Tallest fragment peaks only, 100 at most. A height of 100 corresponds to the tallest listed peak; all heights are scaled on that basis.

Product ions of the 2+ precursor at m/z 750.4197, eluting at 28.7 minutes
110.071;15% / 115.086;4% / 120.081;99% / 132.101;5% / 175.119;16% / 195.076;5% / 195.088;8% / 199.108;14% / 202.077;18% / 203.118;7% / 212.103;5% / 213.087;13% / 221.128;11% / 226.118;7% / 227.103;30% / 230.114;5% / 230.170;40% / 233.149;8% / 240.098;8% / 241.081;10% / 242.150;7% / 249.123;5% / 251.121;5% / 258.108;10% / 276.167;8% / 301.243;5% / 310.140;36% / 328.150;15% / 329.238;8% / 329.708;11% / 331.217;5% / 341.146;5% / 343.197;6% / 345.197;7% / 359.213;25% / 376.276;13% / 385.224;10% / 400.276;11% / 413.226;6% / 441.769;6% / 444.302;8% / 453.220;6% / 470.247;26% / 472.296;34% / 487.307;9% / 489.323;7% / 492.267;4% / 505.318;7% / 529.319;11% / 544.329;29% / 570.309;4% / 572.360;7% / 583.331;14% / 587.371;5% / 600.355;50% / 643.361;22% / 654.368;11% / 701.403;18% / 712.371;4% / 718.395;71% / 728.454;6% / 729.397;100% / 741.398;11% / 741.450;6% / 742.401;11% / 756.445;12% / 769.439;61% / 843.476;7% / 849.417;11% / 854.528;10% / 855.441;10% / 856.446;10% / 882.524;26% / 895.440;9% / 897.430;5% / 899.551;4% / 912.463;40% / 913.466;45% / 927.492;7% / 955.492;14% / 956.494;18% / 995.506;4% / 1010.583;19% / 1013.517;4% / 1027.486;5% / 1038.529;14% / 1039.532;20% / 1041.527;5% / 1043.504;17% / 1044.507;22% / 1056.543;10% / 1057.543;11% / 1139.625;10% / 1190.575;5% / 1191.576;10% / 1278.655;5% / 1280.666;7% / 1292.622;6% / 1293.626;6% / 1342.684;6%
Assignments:
m/z 132.101: y1
m/z 233.149: y2
m/z 1013.517: y9
m/z 329.238: b1
m/z 400.276: b2
m/z 487.307: b3
m/z 544.329: b4
m/z 769.439: b6
m/z 882.524: b7
m/z 1010.583: b8
m/z 1139.625: b9
m/z 343.197: y3-H2O
m/z 995.506: y9-H2O
m/z 301.243: a1
m/z 741.450: a6
m/z 854.528: a7
m/z 230.170: whole tag
Leading candidate: (tmt)-VASGPQLQEQTI
Confidence in the match: firm, 99%
Runners-up: none
Mods: a TMT 6/10/11-plex tag on the N-terminus | Chemical formula: C62[13C]4H111N16[15N]O22 | Calculated monoisotopic mass: 1498.8194 Da | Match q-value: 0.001 | Observed mass: 1498.825 Da | Order not fixed by the main ion series: P5-Q6

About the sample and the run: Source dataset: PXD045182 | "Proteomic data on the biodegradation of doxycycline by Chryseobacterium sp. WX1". The analysed material came from Chryseobacterium sp. P567. Cells lysed in 8 M urea/1% SDS with sonication, BCA quantified, reduced, alkylated, digested; peptides TMT-labelled, pooled, fractionated by high-pH C18 UPLC; fractions analysed on Orbitrap Exploris 480. The sample: strain: WX1; material: cells; time: 24 h; medium: doxycycline degradation medium. Proteolysis: trypsin. MS2 spectra: HCD, acquired on Orbitrap Exploris 480.